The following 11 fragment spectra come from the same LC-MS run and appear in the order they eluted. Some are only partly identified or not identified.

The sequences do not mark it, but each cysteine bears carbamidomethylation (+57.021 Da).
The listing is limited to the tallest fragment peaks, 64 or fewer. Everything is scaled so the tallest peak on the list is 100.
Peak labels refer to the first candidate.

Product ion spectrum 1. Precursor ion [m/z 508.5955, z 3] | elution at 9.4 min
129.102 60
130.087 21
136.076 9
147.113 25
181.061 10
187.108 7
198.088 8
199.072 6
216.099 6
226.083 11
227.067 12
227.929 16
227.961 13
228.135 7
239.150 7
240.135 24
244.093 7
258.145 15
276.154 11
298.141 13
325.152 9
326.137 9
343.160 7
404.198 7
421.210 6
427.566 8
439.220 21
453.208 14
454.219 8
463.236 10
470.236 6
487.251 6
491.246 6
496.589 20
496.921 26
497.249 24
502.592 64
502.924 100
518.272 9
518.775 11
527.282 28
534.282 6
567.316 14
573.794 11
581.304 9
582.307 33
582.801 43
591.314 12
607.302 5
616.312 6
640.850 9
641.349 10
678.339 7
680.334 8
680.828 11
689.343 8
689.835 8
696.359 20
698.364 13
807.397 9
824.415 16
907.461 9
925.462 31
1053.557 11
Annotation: 147.11 y1 +K, 276.15 y2 +E, 439.22 y3 +Y, 567.32 y4 +K, 696.36 y5 +E, 824.42 y6 +Q, 925.46 y7 +T, 463.24 y7^2+, 1053.56 y8 +K, 527.28 y8^2+, 591.31 y9^2+ +Q, 640.85 y10^2+ +V, 427.57 y10^3+, 698.36 y11^2+ +D, 244.09 b2 +QD, 343.16 b3 +V, 689.34 b11^2+, 129.10 y1-H2O, 130.09 y1-NH3, 258.15 y2-H2O, 421.21 y3-H2O, 678.34 y5-H2O, 807.40 y6-NH3, 404.20 y6-NH3^2+, 907.46 y7-H2O, 518.27 y8-H2O^2+, 518.78 y8-NH3^2+, 582.31 y9-H2O^2+, 582.80 y9-NH3^2+, 226.08 b2-H2O, 227.07 b2-NH3, 325.15 b3-H2O, 326.14 b3-NH3, 453.21 b4-H2O, 581.30 b5-H2O, 470.24 b8-H2O^2+, 534.28 b9-H2O^2+, 616.31 b10-NH3^2+, 680.33 b11-H2O^2+, 680.83 b11-NH3^2+, 216.10 a2, 502.59 prec-H2O^3+, 502.92 prec-NH3^3+, 228.14 int(VQ), 487.25 int(KTQE), 136.08 imm(Y), 641.35 y10^2+ 13C
Best hit: QDVQKTQEKYEK [secure, 99%]
Mods: none | Elemental formula: C65H106N18O24 | Calculated mass: 1522.7627 Da | Order not shown by the fragments: none

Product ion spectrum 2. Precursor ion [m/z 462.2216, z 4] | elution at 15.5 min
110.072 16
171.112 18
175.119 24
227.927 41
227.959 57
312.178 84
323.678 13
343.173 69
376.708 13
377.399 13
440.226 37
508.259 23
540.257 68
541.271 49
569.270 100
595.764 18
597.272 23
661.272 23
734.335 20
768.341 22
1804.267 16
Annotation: 175.12 y1 +R, 312.18 y2 +H, 661.27 y5 +SM[Oxidation]D, 540.26 y9^2+, 343.17 b3 +ARD, 440.23 b4 +P, 569.27 b5 +E, 597.27 y5-CH4SO, 734.34 y6-CH4SO, 508.26 y9-CH4SO^2+, 541.27 a5, 110.07 imm(H)
Best hit: ARDPEPTPALHSM[Oxidation]DHR [probable, 90%]
Mods: oxidation on M13 | Elemental formula: C76H120N26O26S | Calculated mass: 1844.8588 Da | Order not shown by the fragments: A1-D3, P6-T7, P8-H11, S12-D14

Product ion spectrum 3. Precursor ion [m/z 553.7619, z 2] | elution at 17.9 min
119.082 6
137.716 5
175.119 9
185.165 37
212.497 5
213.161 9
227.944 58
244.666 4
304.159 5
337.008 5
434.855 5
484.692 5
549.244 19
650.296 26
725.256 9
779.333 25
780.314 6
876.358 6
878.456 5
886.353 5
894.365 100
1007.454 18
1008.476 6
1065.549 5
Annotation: 175.12 y1 +R, 779.33 y6, 894.37 y7 +D, 1007.45 y8 +L, 213.16 b2 +VL, 876.36 y7-H2O, 185.17 a2
Best hit: VLDLCEDSR [secure, 99%]
Mods: only the fixed ones | Elemental formula: C44H75N13O18S | Calculated mass: 1105.5074 Da | Order not shown by the fragments: L4-S8

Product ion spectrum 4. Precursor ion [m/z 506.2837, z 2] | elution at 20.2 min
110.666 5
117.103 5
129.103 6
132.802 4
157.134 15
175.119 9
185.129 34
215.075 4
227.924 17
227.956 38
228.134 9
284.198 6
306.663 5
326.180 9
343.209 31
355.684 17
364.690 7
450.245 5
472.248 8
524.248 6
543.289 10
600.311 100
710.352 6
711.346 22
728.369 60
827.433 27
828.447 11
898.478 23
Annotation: 175.12 y1 +R, 343.21 y3 +PA, 472.25 y4 +E, 543.29 y5 +A, 600.31 y6 +G, 728.37 y7 +Q, 364.69 y7^2+, 827.43 y8 +V, 898.48 y9 +A, 185.13 b2 +IA, 284.20 b3 +V, 326.18 y3-NH3, 710.35 y7-H2O, 711.35 y7-NH3, 355.68 y7-H2O^2+, 157.13 a2, 228.13 int(VQ)
Best hit: IAVQGAEPAR [secure, 99%]
Mods: none | Elemental formula: C43H74N14O14 | Calculated mass: 1010.5509 Da | Order not shown by the fragments: P8-A9

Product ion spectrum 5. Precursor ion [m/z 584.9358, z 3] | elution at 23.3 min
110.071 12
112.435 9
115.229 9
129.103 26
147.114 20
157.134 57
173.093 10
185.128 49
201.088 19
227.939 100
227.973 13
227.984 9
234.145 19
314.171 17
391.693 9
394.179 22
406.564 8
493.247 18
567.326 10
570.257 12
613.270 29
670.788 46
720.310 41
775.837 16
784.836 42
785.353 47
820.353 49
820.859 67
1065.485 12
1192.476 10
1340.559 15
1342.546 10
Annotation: 147.11 y1 +K, 234.15 y2 +S, 394.18 y3 +C, 493.25 y4 +V, 1065.49 y9, 613.27 y10^2+ +C, 1340.56 y11 +D, 670.79 y11^2+, 720.31 y12^2+ +V, 784.84 y13^2+ +E, 820.35 y14^2+ +A, 185.13 b2 +IA, 314.17 b3 +E, 129.10 y1-H2O, 775.84 y13-H2O^2+, 157.13 a2, 173.09 int(TA), 201.09 int(AE), 820.86 y14^2+ 13C
Best hit: IAEVDCTAERDVCSK [secure, 99%]
Mods: only the fixed ones | Elemental formula: C69H117N21O28S2 | Calculated mass: 1751.7818 Da | Order not shown by the fragments: T7-D11

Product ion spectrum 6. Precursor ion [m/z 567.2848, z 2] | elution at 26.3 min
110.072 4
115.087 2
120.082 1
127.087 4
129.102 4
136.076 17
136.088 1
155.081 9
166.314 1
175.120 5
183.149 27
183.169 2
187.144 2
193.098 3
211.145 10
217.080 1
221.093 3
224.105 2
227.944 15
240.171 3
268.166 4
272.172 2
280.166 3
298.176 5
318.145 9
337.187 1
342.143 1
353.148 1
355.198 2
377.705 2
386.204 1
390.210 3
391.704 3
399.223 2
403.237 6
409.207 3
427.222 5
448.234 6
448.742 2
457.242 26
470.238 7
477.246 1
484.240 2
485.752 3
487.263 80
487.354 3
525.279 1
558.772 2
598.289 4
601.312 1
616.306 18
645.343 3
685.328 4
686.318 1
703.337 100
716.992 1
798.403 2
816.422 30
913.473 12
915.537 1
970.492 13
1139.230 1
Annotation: 175.12 y1 +R, 390.21 y4 +GSA, 487.26 y5 +P, 616.31 y6 +E, 703.34 y7 +S, 816.42 y8 +L, 913.47 y9 +P, 457.24 y9^2+, 970.49 y10 +G, 485.75 y10^2+, 221.09 b2 +YG, 318.15 b3 +P, 470.24 y5-NH3, 598.29 y6-H2O, 685.33 y7-H2O, 686.32 y7-NH3, 448.23 y9-H2O^2+, 193.10 a2, 558.77 prec-NH3^2+, 127.09 int(GP-CO), 155.08 int(GP), 183.15 int(PL-CO), 211.15 int(PL), 217.08 int(SE), 268.17 int(GPL), 280.17 int(PLS-H2O), 298.18 int(PLS), 355.20 int(GPLS), 427.22 int(PLSE), 136.08 imm(Y)
Best hit: YGPLSEPGSAR [secure, 99%]
Mods: none | Elemental formula: C49H76N14O17 | Calculated mass: 1132.5513 Da | Order not shown by the fragments: G8-A10

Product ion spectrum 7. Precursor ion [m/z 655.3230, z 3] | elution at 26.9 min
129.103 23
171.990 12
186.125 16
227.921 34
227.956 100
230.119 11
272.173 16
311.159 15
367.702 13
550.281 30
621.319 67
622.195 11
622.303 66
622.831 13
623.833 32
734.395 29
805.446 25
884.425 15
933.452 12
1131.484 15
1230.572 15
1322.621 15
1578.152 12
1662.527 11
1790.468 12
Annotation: 550.28 y4, 621.32 y5 +A, 311.16 y5^2+, 734.40 y6 +I, 367.70 y6^2+, 805.45 y7 +A, 1322.62 y12, 884.43 y16^2+, 622.30 y17^3+ +P, 1230.57 b12
Best hit: VPESTKAEMDAAIASCKR [probable, 90%]
Mods: only the fixed ones | Elemental formula: C80H138N24O29S2 | Calculated mass: 1962.9503 Da | Order not shown by the fragments: E3-K6, A7-A11, S15-R18

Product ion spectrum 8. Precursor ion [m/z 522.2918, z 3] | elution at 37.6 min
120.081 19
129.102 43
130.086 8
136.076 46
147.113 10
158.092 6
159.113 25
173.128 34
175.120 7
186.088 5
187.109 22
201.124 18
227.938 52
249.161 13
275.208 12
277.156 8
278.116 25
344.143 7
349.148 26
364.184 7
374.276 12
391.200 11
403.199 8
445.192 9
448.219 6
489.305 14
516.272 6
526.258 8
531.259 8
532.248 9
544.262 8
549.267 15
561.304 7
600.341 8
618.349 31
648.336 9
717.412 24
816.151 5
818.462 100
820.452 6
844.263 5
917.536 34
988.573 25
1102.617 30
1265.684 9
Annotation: 147.11 y1 +K, 275.21 y2 +K, 374.28 y3 +V, 489.31 y4 +D, 618.35 y5 +E, 717.41 y6 +V, 818.46 y7 +T, 917.54 y8 +V, 988.57 y9 +A, 1102.62 y10 +N, 1265.68 y11 +Y, 187.11 b2 +VS, 648.34 b6, 129.10 y1-H2O, 130.09 y1-NH3, 600.34 y5-H2O, 159.11 a2, 158.09 int(NA-CO), 173.13 int(SL-CO), 186.09 int(NA), 201.12 int(SL), 249.16 int(LY-CO), 277.16 int(LY), 278.12 int(YN), 391.20 int(LYN), 445.19 int(TVED), 448.22 int(YNAV), 136.08 imm(Y)
Best hit: VSLYNAVTVEDVKK [secure, 99%]
Mods: none | Elemental formula: C70H117N17O23 | Calculated mass: 1563.8508 Da | Order not shown by the fragments: V1-S2

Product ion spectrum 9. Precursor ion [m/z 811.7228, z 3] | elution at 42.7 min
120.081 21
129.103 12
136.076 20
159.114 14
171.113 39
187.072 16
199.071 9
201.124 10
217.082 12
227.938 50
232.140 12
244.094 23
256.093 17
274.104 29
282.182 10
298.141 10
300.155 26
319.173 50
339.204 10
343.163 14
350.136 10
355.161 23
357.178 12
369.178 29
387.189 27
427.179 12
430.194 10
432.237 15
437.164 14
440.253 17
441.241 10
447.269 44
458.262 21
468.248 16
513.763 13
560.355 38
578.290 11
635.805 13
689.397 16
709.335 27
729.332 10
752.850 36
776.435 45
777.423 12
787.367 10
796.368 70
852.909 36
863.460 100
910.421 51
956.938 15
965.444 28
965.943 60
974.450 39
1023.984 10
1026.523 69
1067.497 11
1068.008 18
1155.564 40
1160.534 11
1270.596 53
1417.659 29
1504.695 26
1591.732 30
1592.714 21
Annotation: 232.14 y2 +GR, 319.17 y3 +S, 447.27 y4 +K, 560.36 y5 +L, 689.40 y6 +E, 776.44 y7 +S, 863.46 y8 +S, 432.24 y8^2+, 1026.52 y9 +Y, 513.76 y9^2+, 1155.56 y10 +E, 578.29 y10^2+, 1270.60 y11 +D, 635.81 y11^2+, 1417.66 y12 +F, 709.34 y12^2+, 1504.70 y13 +S, 752.85 y13^2+, 1591.73 y14 +S, 796.37 y14^2+, 852.91 y15^2+ +L, 910.42 y16^2+ +D, 974.45 y17^2+ +Q, 1023.98 y18^2+ +V, 1067.50 y19^2+ +S, 1160.53 y21^2+ +GE, 171.11 b2 +LG, 300.16 b3 +E, 387.19 b4 +S, 787.37 y14-H2O^2+, 965.44 y17-H2O^2+, 965.94 y17-NH3^2+, 369.18 b4-H2O, 468.25 b5-H2O, 187.07 int(GE), 199.07 int(ES-H2O), 201.12 int(LS), 217.08 int(ES), 244.09 int(QD), 256.09 int(GES-H2O), 274.10 int(GES), 343.16 int(VQD), 350.14 int(SFD), 357.18 int(QDL), 430.19 int(SVQD), 458.26 int(SELK), 120.08 imm(F), 136.08 imm(Y), 1068.01 y19^2+ 13C
Best hit: LGESVQDLSSFDEYSSELKSGR [secure, 99%]
Mods: none | Elemental formula: C103H161N27O41 | Calculated mass: 2432.1343 Da | Order not shown by the fragments: G21-R22

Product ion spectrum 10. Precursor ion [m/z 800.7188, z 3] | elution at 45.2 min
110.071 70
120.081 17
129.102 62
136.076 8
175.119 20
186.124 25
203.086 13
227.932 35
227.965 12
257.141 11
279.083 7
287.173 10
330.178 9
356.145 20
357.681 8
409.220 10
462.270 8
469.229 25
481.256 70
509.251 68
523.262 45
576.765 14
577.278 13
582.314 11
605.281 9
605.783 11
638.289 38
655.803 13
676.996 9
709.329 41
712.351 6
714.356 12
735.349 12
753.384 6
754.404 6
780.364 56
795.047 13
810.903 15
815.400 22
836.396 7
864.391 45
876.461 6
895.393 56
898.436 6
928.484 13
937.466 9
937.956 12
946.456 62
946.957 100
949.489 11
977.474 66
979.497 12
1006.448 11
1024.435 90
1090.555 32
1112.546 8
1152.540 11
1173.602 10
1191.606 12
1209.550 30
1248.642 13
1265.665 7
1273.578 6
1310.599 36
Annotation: 175.12 y1 +R, 462.27 y4 +SSI, 714.36 y6 +HD, 357.68 y6^2+, 815.40 y7 +T, 928.48 y8 +L, 279.08 b2 +MM[Oxidation], 110.07 imm(H), 136.08 imm(Y)
Best hit: MM[Oxidation]EEIMKYEASILTHDSSIR [uncertain, 45%]; M[Oxidation]MEEIMKYEASILTHDSSIR [outside chance, 25%]; MMEEIM[Oxidation]KYEASILTHDSSIR [outside chance, 15%]

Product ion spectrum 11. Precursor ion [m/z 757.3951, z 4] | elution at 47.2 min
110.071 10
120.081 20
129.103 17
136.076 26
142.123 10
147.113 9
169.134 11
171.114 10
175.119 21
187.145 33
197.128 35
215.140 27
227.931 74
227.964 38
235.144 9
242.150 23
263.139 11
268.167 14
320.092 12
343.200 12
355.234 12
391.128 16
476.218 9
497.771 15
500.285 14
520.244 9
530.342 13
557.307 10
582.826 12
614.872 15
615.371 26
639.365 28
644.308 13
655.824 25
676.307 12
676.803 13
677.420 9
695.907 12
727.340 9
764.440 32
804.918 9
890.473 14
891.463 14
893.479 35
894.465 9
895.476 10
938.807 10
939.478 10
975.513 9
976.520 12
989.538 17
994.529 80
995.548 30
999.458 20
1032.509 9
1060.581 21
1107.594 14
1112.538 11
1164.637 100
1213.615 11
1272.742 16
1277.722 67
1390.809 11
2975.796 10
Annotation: 175.12 y1 +R, 530.34 y4 +QVK, 677.42 y5 +F, 764.44 y6 +S, 893.48 y7 +E, 994.53 y8 +T, 497.77 y8^2+, 1164.64 y10 +GI, 582.83 y10^2+, 1277.72 y11 +L, 639.37 y11^2+, 1390.81 y12 +I, 695.91 y12^2+, 895.48 y24^3+, 215.14 b2 +IT, 343.20 b4 +AG, 1032.51 b10, 976.52 y8-H2O, 989.54 y18-NH3^2+, 197.13 b2-H2O, 268.17 b3-H2O, 187.15 a2, 171.11 int(GL), 242.15 int(AGL), 320.09 int(GDM[Oxidation]), 355.23 int(AILG), 391.13 int(GDM[Oxidation]A), 120.08 imm(F)
Best hit: ITAGLDM[Oxidation]KEGTIGDM[Oxidation]AILGITESFQVKR [probable, 90%]
Mods: oxidation on M7 and oxidation on M15 | Elemental formula: C130H220N34O44S2 | Calculated mass: 3025.5464 Da | Order not shown by the fragments: I1-T2, A3-G4, L5-G10, T11-A16, G19-I20, Q25-K27

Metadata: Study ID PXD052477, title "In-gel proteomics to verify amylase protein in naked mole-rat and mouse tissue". Organisms in this study: Mus musculus and Heterocephalus glaber. Conditions of this sample: extract: in-gel tryptic digest. Protease: trypsin. The fragmentation method was HCD, and the measurements were made on Orbitrap Exploris 480.